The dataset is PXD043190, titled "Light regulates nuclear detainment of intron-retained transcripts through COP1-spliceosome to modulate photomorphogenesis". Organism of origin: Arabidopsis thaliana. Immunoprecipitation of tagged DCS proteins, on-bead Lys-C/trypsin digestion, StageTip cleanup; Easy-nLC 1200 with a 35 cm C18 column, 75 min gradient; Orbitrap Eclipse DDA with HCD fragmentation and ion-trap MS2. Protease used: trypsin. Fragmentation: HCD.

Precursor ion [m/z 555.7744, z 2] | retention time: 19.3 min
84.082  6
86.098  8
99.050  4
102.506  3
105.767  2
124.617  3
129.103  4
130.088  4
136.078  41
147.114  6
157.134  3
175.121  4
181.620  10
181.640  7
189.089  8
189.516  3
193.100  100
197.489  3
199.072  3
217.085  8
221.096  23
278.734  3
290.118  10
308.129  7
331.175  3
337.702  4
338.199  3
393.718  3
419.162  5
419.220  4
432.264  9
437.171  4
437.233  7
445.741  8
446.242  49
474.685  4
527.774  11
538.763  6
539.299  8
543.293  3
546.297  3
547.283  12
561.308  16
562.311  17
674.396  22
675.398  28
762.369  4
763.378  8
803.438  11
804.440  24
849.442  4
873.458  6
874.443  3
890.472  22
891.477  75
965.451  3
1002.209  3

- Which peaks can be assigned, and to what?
  147.114 [y1+] | 432.264 [y3+] | 561.308 [y4+] | 674.396 [y5+] | 337.702 [y5++] | 803.438 [y6+] | 890.472 [y7+] | 445.741 [y7++] | 221.096 [b2+] | 308.129 [b3+] | 437.171 [b4+] | 129.103 [y1-H2O+] | 130.088 [y1-NH3+] | 543.293 [y4-H2O+] | 290.118 [b3-H2O+] | 419.162 [b4-H2O+] | 193.100 [a2+] | 189.089 [int. SE-CO] | 217.085 [int. SE] | 84.082 [imm. K-NH3] | 86.098 [imm. L/I] | 136.078 [imm. Y]

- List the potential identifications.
  GYSEIEREK
Certainty: near certain

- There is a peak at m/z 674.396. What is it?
  The identity of the m/z 674.396 peak is y5+: the last 5 residues (IEREK), charge 1+.

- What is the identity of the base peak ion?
  The signal at m/z 193.100 is annotated a2+: the first 2 residues (GY), charge 1+, minus CO.